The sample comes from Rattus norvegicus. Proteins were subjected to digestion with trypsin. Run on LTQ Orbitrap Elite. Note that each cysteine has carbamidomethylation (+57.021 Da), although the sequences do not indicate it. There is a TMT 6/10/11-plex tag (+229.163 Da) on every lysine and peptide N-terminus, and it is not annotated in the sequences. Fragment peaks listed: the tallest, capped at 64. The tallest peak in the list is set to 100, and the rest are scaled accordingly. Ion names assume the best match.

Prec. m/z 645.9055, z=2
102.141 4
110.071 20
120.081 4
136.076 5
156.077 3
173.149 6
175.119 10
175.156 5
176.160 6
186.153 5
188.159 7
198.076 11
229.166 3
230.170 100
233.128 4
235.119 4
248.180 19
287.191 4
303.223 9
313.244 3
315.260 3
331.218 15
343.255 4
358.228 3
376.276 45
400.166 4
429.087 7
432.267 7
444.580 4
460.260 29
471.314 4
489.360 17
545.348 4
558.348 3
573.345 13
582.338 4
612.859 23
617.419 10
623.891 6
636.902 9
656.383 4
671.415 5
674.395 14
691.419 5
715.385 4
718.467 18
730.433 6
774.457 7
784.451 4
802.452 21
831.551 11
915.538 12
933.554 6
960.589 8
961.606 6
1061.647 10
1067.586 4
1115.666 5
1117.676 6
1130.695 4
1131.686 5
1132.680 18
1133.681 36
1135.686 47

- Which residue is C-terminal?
  That is lysine (K).

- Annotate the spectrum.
  * 376.276 = y1+
* 489.360 = y2+
* 617.419 = y3+
* 718.467 = y4+
* 831.551 = y5+
* 960.589 = y6+
* 331.218 = b1+
* 460.260 = b2+
* 573.345 = b3+
* 674.395 = b4+
* 802.452 = b5+
* 915.538 = b6+
* 656.383 = b4-H2O+
* 303.223 = a1+
* 432.267 = a2+
* 545.348 = a3+
* 774.457 = a5+
* 636.902 = parent-H2O++
* 230.170 = tag ion

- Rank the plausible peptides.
  TELTQIK
ID confidence: very high
Other candidates: -